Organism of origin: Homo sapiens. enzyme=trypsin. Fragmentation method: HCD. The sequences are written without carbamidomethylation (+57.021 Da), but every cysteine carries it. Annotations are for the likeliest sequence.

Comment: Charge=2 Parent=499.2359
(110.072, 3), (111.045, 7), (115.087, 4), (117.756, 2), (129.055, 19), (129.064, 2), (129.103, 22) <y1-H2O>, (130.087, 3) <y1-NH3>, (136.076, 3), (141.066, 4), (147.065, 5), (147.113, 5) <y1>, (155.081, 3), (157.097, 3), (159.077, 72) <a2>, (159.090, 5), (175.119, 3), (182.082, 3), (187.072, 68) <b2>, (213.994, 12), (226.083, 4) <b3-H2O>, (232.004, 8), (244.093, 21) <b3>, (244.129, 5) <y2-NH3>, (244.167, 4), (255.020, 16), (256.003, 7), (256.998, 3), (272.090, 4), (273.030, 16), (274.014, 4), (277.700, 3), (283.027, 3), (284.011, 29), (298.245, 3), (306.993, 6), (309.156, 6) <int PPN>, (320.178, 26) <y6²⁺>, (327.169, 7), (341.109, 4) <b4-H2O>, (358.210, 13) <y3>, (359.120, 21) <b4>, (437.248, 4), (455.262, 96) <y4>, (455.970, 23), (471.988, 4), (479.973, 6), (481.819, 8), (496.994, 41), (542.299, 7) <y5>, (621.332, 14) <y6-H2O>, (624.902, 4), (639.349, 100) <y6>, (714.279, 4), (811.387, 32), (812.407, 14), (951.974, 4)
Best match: DAGDPSPPNK
Match confidence: 99%
Chemical formula: C41H64N12O17
Backbone bonds with an ion: 7 of 9
Taxon: Homo sapiens
Precursor neutral mass: 996.457 Da